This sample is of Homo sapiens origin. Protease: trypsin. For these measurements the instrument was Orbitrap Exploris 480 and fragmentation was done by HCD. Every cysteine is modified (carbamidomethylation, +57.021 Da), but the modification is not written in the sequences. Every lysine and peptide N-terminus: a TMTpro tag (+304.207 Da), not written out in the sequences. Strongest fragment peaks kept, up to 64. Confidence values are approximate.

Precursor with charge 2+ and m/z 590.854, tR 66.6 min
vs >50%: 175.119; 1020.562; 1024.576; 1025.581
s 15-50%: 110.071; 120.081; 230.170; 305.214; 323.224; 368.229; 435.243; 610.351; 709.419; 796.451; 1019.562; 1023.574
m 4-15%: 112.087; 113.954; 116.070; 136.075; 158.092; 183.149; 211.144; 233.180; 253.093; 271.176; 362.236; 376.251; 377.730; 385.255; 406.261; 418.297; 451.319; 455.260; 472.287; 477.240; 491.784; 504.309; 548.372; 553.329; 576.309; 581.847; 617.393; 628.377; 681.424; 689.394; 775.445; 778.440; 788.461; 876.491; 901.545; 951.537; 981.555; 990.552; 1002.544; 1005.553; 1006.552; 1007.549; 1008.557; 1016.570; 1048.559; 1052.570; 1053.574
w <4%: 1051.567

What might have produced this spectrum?
TFGVSPLR - 0.99

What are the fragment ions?
Imm-R-NH3: 112.09
Imm-F: 120.08
y1-NH3: 158.09
y1: 175.12
y2-NH3: 271.18
intact tag: 305.21
y3-NH3: 368.23
y3: 385.26
b1: 406.26
y4-NH3: 455.26
y4: 472.29
b2: 553.33
prec-H2O++: 581.85
b3: 610.35
y6: 628.38
a4: 681.42
b4: 709.42
y7: 775.45
b5-H2O: 778.44
b5: 796.45

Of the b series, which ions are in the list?
b1, b2, b3, b4 and b5.